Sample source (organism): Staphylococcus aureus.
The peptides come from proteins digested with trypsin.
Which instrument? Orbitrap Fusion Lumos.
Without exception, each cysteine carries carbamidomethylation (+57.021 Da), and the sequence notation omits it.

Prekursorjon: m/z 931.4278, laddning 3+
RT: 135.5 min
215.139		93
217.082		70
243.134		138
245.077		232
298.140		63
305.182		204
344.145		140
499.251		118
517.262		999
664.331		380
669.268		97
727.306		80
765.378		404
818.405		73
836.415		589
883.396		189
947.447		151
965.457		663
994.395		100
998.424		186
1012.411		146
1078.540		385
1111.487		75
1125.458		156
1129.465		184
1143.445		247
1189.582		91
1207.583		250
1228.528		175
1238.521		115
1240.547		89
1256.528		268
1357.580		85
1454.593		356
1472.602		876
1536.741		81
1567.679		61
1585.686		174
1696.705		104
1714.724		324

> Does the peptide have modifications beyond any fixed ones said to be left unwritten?
Negative.

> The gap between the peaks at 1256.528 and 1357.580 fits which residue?
The spacing of 101.052 matches threonine (T), whose residue mass is 101.048.

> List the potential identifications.
EDVMDGVEHMITDIEIEATFPDGTK (0.99)

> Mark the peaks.
215.14 -> internal IT; 217.08 -> a2; 243.13 -> internal IE; 245.08 -> b2; 305.18 -> y3; 344.15 -> b3; 499.25 -> y5-H2O; 517.26 -> y5; 664.33 -> y6; 765.38 -> y7; 818.41 -> y8-H2O; 836.42 -> y8; 947.45 -> y9-H2O; 965.46 -> y9; 994.40 -> b9-H2O; 1012.41 -> b9; 1078.54 -> y10; 1143.45 -> b10; 1189.58 -> y11-H2O; 1207.58 -> y11; 1228.53 -> a11; 1238.52 -> b11-H2O; 1256.53 -> b11; 1357.58 -> b12; 1454.59 -> b13-H2O; 1472.60 -> b13; 1536.74 -> y14; 1567.68 -> b14-H2O; 1585.69 -> b14; 1696.71 -> b15-H2O; 1714.72 -> b15

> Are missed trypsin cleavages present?
Missed cleavages: none.

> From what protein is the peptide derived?
Urease subunit gamma (ureA, P67718), residues 67 to 91.

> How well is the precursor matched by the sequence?
Error in ppm: +1.7 (calculated m/z 931.4262).

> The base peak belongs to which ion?
Ion y5 is the peak at m/z 517.262: the last 5 residues (PDGTK), charge 1+.